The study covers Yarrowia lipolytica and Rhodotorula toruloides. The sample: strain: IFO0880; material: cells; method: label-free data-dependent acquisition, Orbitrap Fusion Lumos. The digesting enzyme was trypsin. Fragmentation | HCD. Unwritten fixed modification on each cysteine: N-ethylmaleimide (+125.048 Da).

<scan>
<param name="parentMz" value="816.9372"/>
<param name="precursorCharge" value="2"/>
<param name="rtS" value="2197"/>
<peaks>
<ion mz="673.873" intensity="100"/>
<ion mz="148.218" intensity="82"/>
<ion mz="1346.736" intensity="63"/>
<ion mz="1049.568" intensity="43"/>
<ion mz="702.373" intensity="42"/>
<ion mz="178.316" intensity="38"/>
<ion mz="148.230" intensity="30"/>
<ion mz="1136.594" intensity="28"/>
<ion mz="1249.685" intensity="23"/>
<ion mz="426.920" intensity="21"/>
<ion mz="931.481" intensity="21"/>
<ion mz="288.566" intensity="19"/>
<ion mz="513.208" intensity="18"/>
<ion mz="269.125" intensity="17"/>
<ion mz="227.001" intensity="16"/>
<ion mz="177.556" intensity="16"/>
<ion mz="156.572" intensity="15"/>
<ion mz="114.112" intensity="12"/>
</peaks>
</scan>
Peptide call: GTQPISPLHPSNVSAK, 90%
PTMs: none | Formula: C71H117N21O23 | Error: -2.0 ppm | Explained intensity: 52% | Backbone bonds with an ion: 5 of 15 | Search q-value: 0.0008 | Measured neutral mass: 1631.860 Da | Order taken from the database: G1-Q3, P7-H9, P10-K16
Peak identities: {"y13(2+)": 673.87, "y13": 1346.74, "y10": 1049.57, "y7": 702.37, "y11": 1136.59, "y12": 1249.69, "b3-H2O": 269.13}